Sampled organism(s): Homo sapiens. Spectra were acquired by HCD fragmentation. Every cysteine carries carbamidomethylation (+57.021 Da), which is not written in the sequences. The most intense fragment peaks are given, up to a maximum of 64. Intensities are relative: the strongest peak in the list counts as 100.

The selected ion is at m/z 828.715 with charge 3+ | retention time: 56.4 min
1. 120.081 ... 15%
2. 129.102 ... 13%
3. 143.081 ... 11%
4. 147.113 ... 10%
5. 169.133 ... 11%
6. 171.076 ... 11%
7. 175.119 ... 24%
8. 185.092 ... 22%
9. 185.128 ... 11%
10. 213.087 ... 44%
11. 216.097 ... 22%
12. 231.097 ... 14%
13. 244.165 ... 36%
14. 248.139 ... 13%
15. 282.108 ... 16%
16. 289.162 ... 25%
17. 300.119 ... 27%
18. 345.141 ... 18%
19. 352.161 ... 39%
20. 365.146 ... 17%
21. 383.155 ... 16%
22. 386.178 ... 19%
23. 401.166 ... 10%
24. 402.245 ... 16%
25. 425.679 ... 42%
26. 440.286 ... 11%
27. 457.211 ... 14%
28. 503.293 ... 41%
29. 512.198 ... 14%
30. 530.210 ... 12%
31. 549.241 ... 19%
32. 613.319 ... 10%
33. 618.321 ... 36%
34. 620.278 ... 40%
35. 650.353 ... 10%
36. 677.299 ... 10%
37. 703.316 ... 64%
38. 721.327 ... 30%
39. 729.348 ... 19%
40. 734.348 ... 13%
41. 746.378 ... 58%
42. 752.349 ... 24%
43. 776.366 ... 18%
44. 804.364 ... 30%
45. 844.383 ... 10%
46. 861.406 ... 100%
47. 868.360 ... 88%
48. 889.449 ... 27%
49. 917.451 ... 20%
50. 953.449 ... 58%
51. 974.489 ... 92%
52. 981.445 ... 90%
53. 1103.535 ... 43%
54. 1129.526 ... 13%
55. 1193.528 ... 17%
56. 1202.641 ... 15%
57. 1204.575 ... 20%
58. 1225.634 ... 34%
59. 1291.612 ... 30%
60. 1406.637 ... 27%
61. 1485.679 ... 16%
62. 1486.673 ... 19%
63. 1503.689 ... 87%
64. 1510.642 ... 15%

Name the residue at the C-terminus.
R (arginine).

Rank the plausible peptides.
RNDYATM(ox)LPDSTEIDQDTINR (0.99)

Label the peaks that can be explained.
175.119	y1
185.092	internal-PD-CO
213.087	internal-PD
231.097	internal-TE
282.108	internal-PDS-H2O
289.162	y2
300.119	internal-PDS
345.141	internal-QDT
352.161	b6-H2O^2
386.178	b3
401.166	internal-PDST
402.245	y3
425.679	b7-H2O^2
503.293	y4
530.210	internal-PDSTE
549.241	b4
618.321	y5
620.278	b5
703.316	b6-H2O
721.327	b6
729.348	y6-NH3
746.378	y6
752.349	y13^2
804.364	b7-CH4SO
844.383	y7-NH3
861.406	y7
868.360	b7
917.451	b8-CH4SO
953.449	a8
974.489	y8
981.445	b8
1103.535	y9
1129.526	b10-CH4SO
1193.528	b10
1204.575	y10
1291.612	y11
1406.637	y12
1485.679	y13-H2O
1486.673	y13-NH3
1503.689	y13
1510.642	b13

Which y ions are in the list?
y1, y2, y3, y4, y5, y6, y7, y8, y9, y10, y11, y12 and y13.

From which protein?
Collagen alpha-2(VI) chain (COL6A2, P12110), residues 213 to 233.

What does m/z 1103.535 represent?
Identity of m/z 1103.535: y9 - the last 9 residues (EIDQDTINR), charge 1+.

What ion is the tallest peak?
At m/z 861.406: y7, corresponding to the last 7 residues (DQDTINR), charge 1+.